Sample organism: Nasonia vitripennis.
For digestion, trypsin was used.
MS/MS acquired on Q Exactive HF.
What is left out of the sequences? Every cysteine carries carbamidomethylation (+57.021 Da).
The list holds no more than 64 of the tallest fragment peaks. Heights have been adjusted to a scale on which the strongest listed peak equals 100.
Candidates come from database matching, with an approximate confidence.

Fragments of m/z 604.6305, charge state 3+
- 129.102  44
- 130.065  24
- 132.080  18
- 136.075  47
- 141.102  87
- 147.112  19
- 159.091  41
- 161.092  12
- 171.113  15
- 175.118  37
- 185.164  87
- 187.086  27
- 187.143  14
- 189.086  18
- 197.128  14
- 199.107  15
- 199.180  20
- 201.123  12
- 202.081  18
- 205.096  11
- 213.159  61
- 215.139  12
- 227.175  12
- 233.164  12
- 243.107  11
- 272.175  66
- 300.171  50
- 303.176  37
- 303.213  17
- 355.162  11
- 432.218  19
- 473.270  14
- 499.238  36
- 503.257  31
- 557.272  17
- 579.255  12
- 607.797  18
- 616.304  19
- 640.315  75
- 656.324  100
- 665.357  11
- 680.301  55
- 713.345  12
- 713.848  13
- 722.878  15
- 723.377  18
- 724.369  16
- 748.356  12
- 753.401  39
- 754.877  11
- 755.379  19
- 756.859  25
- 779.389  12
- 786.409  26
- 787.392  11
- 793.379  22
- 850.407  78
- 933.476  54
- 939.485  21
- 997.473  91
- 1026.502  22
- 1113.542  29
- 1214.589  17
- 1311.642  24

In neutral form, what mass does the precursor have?
That works out to 1810.870 Da: (m/z − 1.00728) × 3.

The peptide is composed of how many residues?
15 amino acid residues.

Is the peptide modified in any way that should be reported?
No, none.

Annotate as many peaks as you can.
* 159.09 = Imm-W
* 175.12 = y1
* 272.18 = a2
* 300.17 = b2
* 303.18 = y2
* 432.22 = y3
* 503.26 = y4
* 557.27 = y9++
* 607.80 = y10++
* 640.32 = y5
* 656.32 = y11++
* 713.35 = y12++
* 713.85 = y12++ M+1
* 748.36 = y13-NH3++
* 753.40 = y6
* 756.86 = y13++
* 939.49 = y7
* 1026.50 = y8
* 1113.54 = y9
* 1214.59 = y10
* 1311.64 = y11

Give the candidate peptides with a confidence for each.
LWSNPTSSWIHAEQR, confident, 99%